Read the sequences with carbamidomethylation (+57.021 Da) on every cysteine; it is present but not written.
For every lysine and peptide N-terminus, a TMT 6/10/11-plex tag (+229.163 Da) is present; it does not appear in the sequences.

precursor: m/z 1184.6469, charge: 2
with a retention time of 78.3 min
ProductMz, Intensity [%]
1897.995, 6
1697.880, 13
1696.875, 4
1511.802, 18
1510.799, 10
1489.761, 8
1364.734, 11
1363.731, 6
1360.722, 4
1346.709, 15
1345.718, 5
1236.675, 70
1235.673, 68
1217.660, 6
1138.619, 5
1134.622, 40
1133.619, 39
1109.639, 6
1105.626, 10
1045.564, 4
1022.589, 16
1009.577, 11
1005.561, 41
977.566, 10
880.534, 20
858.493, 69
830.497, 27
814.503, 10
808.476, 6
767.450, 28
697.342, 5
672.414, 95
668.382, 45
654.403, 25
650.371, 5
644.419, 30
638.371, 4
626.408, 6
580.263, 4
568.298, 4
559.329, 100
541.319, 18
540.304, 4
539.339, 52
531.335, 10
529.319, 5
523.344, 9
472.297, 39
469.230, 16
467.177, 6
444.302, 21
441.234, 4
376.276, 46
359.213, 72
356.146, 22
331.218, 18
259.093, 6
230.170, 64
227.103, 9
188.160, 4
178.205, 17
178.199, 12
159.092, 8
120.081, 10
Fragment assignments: {"120.08": "imm. F", "159.09": "imm. W", "227.10": "int(PE)", "230.17": "whole tag", "259.09": "int(EE)", "331.22": "a1", "356.15": "int(PEE)", "359.21": "b1", "376.28": "y1", "444.30": "a2", "469.23": "int(PEEL)", "472.30": "b2", "531.34": "a3", "539.34": "y2", "541.32": "b3-H2O", "559.33": "b3", "568.30": "int(PEELV)", "644.42": "a4", "650.37": "y3-H2O", "654.40": "b4-H2O", "668.38": "y3", "672.41": "b4", "697.34": "int(PEELVE)", "767.45": "y4", "830.50": "a5", "858.49": "b5", "880.53": "y5", "977.57": "a6", "1005.56": "b6", "1009.58": "y6", "1105.63": "a7", "1133.62": "b7", "1134.62": "b7 M+1", "1138.62": "y7", "1217.66": "y8-H2O", "1235.67": "y8", "1236.68": "y8 M+1", "1345.72": "y9-H2O", "1346.71": "y9-NH3", "1363.73": "y9", "1510.80": "y10", "1511.80": "y10 M+1", "1696.88": "y11"}
Likeliest peptide: EISLWFQPEELVEYK, 99%
Mods: only the fixed ones | Calculated monoisotopic mass: 2367.2768 Da | Precursor mass error: +1.0 ppm | From protein: Nucleoside diphosphate kinase A (Nme1, P15532) | Taxon: Mus musculus | Observed mass: 2367.279 Da | Order taken from the database: none

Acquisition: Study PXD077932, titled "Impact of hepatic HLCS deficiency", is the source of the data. Material from Mus musculus was analysed. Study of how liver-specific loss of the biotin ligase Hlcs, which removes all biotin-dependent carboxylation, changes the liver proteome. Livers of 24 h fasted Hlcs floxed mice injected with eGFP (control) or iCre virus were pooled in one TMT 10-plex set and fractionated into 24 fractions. Sample details: run type: fraction series; material: liver; genotype: Hlcs floxed; time: 24 h fasted; tmt mix: eGFP-injected control and iCre-injected Hlcs liver knockout; fraction: 6. Proteolysis was carried out with trypsin. Acquisition details: instrument Orbitrap Fusion Lumos, fragmentation HCD.